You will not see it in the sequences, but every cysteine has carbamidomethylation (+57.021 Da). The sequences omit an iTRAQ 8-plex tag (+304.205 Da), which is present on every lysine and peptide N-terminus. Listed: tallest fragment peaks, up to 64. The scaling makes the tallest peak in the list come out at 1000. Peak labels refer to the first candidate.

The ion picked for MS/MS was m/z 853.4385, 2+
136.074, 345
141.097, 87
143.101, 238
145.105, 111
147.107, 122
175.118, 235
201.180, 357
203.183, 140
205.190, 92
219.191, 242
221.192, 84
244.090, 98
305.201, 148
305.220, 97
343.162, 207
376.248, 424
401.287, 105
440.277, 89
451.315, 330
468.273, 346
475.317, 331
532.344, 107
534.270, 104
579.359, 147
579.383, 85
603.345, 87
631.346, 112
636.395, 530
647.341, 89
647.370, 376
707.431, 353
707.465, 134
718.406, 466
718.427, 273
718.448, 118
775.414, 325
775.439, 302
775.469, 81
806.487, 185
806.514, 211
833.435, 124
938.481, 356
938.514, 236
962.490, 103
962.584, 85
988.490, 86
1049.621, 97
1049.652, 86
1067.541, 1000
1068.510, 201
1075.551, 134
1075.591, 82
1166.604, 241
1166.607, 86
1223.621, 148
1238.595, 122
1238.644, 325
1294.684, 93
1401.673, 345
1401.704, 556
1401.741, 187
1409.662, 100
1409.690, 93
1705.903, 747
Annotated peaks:
y1	175.118
y3	401.287
y6	718.406
y7	833.435
y8	962.490
y9	1075.551
y10	1238.644
b1	468.273
b2	631.346
b5	988.490
a1	440.277
a2	603.345
Imm-Y	136.074
Proposed sequence: YYLEDTSEILR
Reliability: 99%
Close rivals: none close
Modified residues: only the fixed ones
Molecular formula: C70[13C]7H120N17[15N]O25
Monoisotopic mass: 1704.8877 Da
Error: -14.8 ppm
Intensity explained: 18%
Cleavages seen: 7 of 10
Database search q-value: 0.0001
Organism: Arachis hypogaea
Neutral mass: 1704.862 Da
Order taken from the database: T6-E8

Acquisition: Species of origin: Arachis hypogaea. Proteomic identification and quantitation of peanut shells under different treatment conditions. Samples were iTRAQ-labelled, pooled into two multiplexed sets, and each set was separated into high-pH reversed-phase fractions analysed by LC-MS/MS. Sample conditions: run type: fraction series; material: shell; extract: high-pH reversed-phase peptide fraction; itraq channels: mixed treatment conditions. Enzyme: trypsin. Acquisition was done on TripleTOF 5600.